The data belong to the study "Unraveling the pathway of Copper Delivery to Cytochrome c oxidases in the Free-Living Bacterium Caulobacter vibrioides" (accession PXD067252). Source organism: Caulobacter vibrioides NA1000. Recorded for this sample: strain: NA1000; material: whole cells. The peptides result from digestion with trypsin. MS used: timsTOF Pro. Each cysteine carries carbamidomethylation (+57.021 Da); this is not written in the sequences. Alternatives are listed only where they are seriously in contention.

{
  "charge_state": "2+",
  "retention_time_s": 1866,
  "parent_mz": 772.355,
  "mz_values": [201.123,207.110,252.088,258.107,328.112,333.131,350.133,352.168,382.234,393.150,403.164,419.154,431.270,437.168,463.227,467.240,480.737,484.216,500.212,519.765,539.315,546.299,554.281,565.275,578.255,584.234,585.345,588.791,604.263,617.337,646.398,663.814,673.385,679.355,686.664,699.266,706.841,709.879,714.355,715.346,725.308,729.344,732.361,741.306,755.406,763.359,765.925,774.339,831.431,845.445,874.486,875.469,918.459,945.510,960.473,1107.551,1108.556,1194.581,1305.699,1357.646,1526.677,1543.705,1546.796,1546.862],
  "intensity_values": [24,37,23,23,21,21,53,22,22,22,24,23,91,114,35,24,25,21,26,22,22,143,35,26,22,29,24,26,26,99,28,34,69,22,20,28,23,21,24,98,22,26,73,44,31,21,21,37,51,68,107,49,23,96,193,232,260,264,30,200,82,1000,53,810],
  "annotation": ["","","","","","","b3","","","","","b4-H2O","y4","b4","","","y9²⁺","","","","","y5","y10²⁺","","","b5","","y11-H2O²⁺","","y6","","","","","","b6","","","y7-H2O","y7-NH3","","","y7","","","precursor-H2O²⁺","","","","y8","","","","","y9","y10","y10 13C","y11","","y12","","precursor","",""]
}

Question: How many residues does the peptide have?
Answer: It has 14 residues.

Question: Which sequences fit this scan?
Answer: DAYSFDLDADGARK
Estimated probability: 0.99
Close rivals: n/a

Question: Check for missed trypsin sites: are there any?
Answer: 1 in total, after R13.